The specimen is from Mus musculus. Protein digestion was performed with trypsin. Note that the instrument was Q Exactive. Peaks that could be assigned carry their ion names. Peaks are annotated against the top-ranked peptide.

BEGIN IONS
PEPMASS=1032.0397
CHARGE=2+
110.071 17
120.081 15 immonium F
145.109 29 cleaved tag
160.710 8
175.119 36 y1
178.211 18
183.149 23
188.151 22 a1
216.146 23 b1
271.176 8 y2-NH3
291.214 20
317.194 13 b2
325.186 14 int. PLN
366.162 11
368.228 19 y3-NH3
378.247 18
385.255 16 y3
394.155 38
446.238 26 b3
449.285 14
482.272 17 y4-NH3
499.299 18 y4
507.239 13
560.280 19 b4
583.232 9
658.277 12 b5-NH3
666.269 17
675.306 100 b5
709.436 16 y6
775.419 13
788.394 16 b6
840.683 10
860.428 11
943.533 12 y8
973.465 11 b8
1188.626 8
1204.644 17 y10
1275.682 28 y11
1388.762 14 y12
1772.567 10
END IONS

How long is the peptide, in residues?
It contains 17 residues.

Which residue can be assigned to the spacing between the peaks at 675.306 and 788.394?
Observed difference: 113.088. Matching residue: leucine or isoleucine (L/I). Residue mass: 113.084.

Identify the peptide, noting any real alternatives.
[iTRAQ4plex]-ATENDIANFFSPLNPIR [near certain]

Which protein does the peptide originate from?
Heterogeneous nuclear ribonucleoprotein H3 (Hnrnph3, D3Z3N4), residues 206 to 222.

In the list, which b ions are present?
b1, b2, b3, b4, b5, b6 and b8.